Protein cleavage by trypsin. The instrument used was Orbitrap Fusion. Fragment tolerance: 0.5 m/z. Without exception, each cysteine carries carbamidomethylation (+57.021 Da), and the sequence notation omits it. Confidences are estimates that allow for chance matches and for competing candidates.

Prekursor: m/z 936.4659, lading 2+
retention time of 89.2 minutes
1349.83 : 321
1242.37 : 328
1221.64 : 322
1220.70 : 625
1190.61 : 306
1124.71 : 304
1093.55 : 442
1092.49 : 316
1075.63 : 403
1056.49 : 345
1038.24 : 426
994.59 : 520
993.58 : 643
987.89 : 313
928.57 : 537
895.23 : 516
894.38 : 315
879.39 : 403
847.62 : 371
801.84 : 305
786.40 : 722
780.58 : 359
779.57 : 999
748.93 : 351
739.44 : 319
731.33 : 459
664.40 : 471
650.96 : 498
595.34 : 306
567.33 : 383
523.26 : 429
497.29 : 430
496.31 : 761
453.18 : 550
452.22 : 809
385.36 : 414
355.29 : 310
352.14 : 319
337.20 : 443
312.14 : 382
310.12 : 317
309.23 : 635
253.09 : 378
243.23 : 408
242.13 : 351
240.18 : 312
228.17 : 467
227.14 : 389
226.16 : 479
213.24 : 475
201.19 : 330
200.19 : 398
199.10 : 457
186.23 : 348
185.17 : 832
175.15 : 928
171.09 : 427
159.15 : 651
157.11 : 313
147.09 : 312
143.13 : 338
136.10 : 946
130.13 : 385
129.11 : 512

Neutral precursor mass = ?
Using (m/z − 1.00728) × 2, the mass is 1870.917 Da.

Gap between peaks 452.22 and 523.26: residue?
gap=71.04; residue=alanine (A); residue mass=71.04

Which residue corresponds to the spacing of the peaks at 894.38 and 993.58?
A residue mass of 99.07, that of valine (V), matches the observed gap of 99.20.

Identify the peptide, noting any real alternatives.
AAGHDAEQVVDALVSFSR
Posterior probability: 0.99

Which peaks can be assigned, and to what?
- 143.13: b2
- 157.11: y1-H2O
- 175.15: y1
- 337.20: b4
- 452.22: b5
- 496.31: y4
- 523.26: b6
- 595.34: y5
- 779.57: y7
- 780.58: y7 13C
- 879.39: b9
- 894.38: y8
- 993.58: y9
- 994.59: y9 13C
- 1093.55: b11
- 1220.70: y11
- 1221.64: y11 13C
- 1349.83: y12